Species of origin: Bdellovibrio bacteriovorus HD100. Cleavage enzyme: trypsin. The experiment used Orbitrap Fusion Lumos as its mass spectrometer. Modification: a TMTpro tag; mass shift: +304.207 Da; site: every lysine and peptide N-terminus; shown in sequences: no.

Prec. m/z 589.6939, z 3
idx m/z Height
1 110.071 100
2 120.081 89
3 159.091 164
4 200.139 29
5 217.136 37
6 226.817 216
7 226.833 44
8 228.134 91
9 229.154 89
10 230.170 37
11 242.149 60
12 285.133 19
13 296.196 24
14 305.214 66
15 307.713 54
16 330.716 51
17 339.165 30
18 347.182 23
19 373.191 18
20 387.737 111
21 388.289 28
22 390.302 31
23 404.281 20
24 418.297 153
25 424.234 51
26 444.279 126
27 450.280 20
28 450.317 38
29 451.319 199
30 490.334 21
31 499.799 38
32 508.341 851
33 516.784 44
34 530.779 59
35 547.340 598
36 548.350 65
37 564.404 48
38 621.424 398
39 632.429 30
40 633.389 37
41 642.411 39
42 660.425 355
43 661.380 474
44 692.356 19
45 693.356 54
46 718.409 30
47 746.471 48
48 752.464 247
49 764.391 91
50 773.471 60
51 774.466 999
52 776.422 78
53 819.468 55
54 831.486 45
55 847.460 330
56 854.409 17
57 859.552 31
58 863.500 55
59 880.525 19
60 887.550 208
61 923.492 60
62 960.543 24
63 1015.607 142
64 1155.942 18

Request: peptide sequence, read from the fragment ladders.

Charge 3+ and m/z 589.6939 put the neutral mass of the precursor at 1766.060 Da.

In the y series, reading runs from the C-terminus and begins at water plus a proton (19.018):
y1 451.319: +432.301 = K(+304.21)
y2 508.341: +57.022 = G
y3 621.424: +113.083 = L/I
y4 752.464: +131.040 = M
y5 880.525: +128.061 = Q
The whole peptide (MH+) lies 886.54 above the last y ion, matching a gap, left open

b ladder from the N-terminus, baseline proton = 1.007:
b1 418.297: +417.290 = L/I with the terminal +304.21
b2 547.340: +129.043 = E
b3 660.425: +113.085 = L/I
b4 774.466: +114.041 = N
b5 887.550: +113.084 = L/I
b6 1015.607: +128.057 = Q

Spectrum assigned to LEINLQMLGK (calc. 1766.062 Da). The masses do not tell L from I, so that choice is not read from the ladders.

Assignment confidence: firm
Peaks accounted for:
451.319  y1
508.341  y2
621.424  y3
752.464  y4
880.525  y5
418.297  b1
547.340  b2
660.425  b3
774.466  b4
887.550  b5
1015.607  b6
863.500  y5-NH3
642.411  b3-H2O
390.302  a1
632.429  a3
746.471  a4
859.552  a5
200.139  IN-CO internal
228.134  IN internal
242.149  LQ internal
373.191  LQM internal
305.214  whole tag